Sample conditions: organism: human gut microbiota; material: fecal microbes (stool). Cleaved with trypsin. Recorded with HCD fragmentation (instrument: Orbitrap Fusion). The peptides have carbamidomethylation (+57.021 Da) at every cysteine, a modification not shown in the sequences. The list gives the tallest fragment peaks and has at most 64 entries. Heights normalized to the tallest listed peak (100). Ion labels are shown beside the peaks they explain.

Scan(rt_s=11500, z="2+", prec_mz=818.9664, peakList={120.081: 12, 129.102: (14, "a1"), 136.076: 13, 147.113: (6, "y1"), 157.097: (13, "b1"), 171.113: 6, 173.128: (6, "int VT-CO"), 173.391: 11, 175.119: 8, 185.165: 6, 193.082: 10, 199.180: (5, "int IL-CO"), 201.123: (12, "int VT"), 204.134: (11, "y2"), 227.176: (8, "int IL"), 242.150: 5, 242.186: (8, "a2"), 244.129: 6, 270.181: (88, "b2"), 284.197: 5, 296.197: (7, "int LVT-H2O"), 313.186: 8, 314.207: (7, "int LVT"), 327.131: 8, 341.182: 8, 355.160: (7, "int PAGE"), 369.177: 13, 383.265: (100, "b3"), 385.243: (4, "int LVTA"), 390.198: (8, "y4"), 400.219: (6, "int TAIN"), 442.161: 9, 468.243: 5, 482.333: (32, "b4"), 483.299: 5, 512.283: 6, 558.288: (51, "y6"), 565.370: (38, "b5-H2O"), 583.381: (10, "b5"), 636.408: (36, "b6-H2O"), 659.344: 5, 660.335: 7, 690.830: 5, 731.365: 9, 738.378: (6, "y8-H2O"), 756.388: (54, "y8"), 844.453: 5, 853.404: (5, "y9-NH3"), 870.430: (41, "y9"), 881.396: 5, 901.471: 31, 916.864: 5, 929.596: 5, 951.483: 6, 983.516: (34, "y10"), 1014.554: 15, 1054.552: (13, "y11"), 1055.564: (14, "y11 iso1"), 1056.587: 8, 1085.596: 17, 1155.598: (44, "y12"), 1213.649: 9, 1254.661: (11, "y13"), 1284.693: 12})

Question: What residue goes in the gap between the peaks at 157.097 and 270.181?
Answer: The difference is 113.084, which corresponds to leucine or isoleucine (L/I), residue mass 113.084.

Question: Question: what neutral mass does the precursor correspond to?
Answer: 1635.918 Da, which is the difference m/z − 1.00728 multiplied by 2.

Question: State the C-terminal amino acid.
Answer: Lysine, symbol K.

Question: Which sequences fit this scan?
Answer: [+43.0058]-LILVTAINPTPAGEGK
Assignment confidence: 0.90

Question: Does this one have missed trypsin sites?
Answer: Zero.

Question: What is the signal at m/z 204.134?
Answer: The identity of the m/z 204.134 peak is y2: the last 2 residues (GK), charge 1+.